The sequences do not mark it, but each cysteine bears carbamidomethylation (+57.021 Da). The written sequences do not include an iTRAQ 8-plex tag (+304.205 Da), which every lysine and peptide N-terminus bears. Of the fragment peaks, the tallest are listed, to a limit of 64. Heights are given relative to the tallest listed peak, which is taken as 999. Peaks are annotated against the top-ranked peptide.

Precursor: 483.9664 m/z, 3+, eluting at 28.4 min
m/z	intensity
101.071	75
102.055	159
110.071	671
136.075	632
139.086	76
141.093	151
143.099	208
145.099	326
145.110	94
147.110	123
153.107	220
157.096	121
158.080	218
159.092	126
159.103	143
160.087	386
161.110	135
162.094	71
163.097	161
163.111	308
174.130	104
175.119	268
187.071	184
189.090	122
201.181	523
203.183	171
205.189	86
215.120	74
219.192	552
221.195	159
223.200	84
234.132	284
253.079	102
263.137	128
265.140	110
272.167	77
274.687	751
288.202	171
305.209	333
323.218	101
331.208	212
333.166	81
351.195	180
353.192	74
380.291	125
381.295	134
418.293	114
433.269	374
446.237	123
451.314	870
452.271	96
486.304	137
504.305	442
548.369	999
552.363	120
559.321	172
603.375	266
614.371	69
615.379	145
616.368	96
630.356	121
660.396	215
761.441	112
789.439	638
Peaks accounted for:
* 101.071 = imm. Q
* 102.055 = imm. E
* 274.687 = y2²⁺
* 305.209 = cleaved tag
* 433.269 = b1
* 451.314 = y1
* 504.305 = b2
* 548.369 = y2
* 603.375 = b3
* 660.396 = b4
* 761.441 = a5
* 789.439 = b5
Proposed peptide: QAVGEIPK
Certainty: high
PTMs: only the fixed ones
Elemental formula: C51[13C]14H112N16[15N]2O18
Calculated monoisotopic mass: 1448.8812 Da
Taxon: Penaeus vannamei
Precursor neutral mass: 1448.877 Da
Order not shown by the fragments: none

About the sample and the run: Sample source (organism): Penaeus vannamei. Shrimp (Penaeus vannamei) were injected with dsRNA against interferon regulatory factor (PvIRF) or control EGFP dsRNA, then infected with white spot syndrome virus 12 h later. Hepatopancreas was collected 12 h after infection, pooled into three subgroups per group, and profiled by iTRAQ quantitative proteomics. Recorded for this sample: material: hepatopancreas; treatment: white spot syndrome virus infection; time: 12 h post infection. The peptides result from digestion with trypsin. The spectra were recorded on Q Exactive HF.